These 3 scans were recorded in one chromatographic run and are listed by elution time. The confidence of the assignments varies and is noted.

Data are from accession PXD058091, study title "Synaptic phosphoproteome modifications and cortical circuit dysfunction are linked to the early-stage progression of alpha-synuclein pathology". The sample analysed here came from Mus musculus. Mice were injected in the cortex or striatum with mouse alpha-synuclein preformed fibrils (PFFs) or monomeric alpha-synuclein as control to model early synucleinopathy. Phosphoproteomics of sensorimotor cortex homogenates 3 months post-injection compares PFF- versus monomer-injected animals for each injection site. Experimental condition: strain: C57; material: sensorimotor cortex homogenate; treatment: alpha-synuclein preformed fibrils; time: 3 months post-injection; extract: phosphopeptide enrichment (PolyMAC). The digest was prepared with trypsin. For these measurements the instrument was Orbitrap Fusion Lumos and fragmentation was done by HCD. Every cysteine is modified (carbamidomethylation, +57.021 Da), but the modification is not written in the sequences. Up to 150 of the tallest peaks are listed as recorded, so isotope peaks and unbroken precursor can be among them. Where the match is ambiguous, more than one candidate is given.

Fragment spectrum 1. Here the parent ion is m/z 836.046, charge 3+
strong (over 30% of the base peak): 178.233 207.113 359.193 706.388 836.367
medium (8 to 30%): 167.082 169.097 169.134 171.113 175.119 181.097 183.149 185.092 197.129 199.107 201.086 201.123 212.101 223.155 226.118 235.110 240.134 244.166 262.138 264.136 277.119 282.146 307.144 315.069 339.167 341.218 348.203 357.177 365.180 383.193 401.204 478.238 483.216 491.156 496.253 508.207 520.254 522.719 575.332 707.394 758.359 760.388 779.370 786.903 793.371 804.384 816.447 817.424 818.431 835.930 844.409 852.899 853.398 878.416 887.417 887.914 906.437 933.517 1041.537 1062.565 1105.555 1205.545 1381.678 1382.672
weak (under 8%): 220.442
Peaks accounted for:
262.138 y2
359.193 y3
496.253 y4
706.388 y6
933.517 y8
1062.565 y9
1381.678 y12
804.384 y14 2+
235.110 b2
478.238 y4-H2O
816.447 y7-H2O
817.424 y7-NH3
887.417 y16-H3PO4 2+
207.113 a2
339.167 internal EVQ-H2O
348.203 internal PLH
357.177 internal EVQ
401.204 internal PTTT
491.156 internal PS(+79.97)PE
707.394 y6 13C
818.431 y7-NH3 13C
887.914 y16-H3PO4 2+ 13C
1382.672 y12 13C
Candidate sequences:
#1 YAPTTTPS(+79.97)PEDGFEVQPLHPDK	0.75
#2 YAPTTT(+79.97)PSPEDGFEVQPLHPDK	0.10
Measured neutral mass: 2505.116 Da

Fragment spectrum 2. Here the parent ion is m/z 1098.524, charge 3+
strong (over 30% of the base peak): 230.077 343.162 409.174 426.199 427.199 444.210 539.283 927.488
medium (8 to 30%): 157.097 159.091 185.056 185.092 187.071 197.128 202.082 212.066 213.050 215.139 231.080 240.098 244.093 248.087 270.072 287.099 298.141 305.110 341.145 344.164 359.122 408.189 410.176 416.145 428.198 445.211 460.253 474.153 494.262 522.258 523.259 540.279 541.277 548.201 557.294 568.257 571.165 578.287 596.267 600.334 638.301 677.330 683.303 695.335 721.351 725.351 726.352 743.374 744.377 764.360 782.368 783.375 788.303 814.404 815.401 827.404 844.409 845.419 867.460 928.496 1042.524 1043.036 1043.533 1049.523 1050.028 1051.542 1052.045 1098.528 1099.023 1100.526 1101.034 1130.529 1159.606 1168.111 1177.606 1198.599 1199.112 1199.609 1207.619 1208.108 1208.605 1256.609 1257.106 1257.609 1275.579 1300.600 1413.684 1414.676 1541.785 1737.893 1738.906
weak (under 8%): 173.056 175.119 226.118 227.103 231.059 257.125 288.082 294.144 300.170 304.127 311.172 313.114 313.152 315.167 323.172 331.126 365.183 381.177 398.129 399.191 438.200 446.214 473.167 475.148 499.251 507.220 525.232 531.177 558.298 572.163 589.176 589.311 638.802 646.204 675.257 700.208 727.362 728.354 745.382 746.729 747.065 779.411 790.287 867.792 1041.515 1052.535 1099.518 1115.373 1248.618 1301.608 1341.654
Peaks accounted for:
175.119 y1
460.253 y4
814.404 y7
927.488 y8
1042.524 y9
1300.600 y11
1413.684 y12
1541.785 y13
1737.893 y15
1100.526 y19 2+
1256.609 y22 2+
1341.654 y24 2+
185.092 b2
525.232 b5
683.303 b7
782.368 b8
399.191 y7-NH3 2+
1051.542 y19-H3PO4 2+
1207.619 y22-H3PO4 2+
507.220 b5-H2O
764.360 b8-H2O
157.097 a2
1098.528 p 3+
783.375 b8 13C
815.401 y7 13C
928.496 y8 13C
1043.533 y9 13C
1052.045 y19-H3PO4 2+ 13C
1101.034 y19 2+ 13C
1257.106 y22 2+ 13C
1257.609 y22 2+ 13C2
1301.608 y11 13C
1414.676 y12 13C
1738.906 y15 13C
Candidate sequences:
#1 SPPDQSAVPNTPPST(+79.97)PVKLEEDLPQEPTSR	0.65
#2 SPPDQSAVPNTPPS(+79.97)TPVKLEEDLPQEPTSR	0.25
Measured neutral mass: 3292.550 Da

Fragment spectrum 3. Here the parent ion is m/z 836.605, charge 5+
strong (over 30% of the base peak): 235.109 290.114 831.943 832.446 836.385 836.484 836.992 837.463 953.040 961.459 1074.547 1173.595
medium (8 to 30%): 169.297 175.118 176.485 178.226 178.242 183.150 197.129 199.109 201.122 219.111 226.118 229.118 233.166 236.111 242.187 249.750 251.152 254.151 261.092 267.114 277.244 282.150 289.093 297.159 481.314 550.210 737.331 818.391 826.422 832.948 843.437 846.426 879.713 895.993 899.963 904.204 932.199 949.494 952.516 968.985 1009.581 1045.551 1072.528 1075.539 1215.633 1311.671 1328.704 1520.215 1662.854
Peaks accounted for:
846.426 y7
961.459 y8
1074.547 y9
1173.595 y10
1662.854 y15
831.943 y15 2+
895.993 y16 2+
952.516 y17 2+
290.114 b3-H3PO4
254.151 internal PGV
832.446 y15 2+ 13C
832.948 y15 2+ 13C2
Candidate sequences:
#1 GS(+79.97)YMEVEDNRSQVETEDLILKPGVVHVIDIDRGEEK	0.35
#2 GSYMEVEDNRS(+79.97)QVETEDLILKPGVVHVIDIDRGEEK	0.15
#3 GSYMEVEDNRSQVET(+79.97)EDLILKPGVVHVIDIDRGEEK	0.10
Measured neutral mass: 4177.989 Da